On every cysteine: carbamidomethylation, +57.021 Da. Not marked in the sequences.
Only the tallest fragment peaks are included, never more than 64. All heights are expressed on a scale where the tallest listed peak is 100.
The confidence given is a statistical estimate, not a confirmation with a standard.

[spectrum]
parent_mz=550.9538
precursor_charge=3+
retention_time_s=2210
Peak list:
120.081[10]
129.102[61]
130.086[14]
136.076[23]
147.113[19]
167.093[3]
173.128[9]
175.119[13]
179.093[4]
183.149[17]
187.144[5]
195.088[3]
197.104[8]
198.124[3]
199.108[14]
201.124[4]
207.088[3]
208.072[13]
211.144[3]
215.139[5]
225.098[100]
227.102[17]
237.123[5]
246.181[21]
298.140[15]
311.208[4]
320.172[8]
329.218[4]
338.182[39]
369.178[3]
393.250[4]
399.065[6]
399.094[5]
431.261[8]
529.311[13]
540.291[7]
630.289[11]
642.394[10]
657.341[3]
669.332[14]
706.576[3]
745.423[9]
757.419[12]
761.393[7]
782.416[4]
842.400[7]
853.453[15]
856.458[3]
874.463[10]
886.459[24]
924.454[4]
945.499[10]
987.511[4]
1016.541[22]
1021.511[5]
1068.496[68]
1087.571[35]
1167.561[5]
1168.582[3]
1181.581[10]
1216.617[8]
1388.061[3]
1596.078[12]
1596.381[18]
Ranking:
1) SHLPEAAAEIRDDVK - very high, 99%
Elemental formula: C70H115N21O25
Backbone bonds with an ion: 11 of 14
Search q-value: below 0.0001
Protein match: SH3_10 domain-containing protein (A0A5K4F489)
Species: Schistosoma mansoni
Order taken from the database: I10-D13
Interpreted peaks:
ion	m/z
y1-H2O	129.102
y1-NH3	130.086
y1	147.113
a2	197.104
b2-H2O	207.088
b2	225.098
y2	246.181
int(PEA)	298.140
b3-H2O	320.172
b3	338.182
int(PEAA)	369.178
y12++	657.341
y6	745.423
y14++	782.416
y7-H2O	856.458
y7	874.463
y8	945.499
y9	1016.541
y10	1087.571
y11	1216.617

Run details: The sample analysed here came from Schistosoma mansoni. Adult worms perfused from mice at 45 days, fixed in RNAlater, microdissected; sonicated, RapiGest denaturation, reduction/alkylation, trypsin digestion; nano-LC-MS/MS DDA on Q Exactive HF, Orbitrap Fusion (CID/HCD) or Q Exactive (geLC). The sample: material: esophageal fragment; time: adult, 45 days after mouse infection. The protease used was trypsin.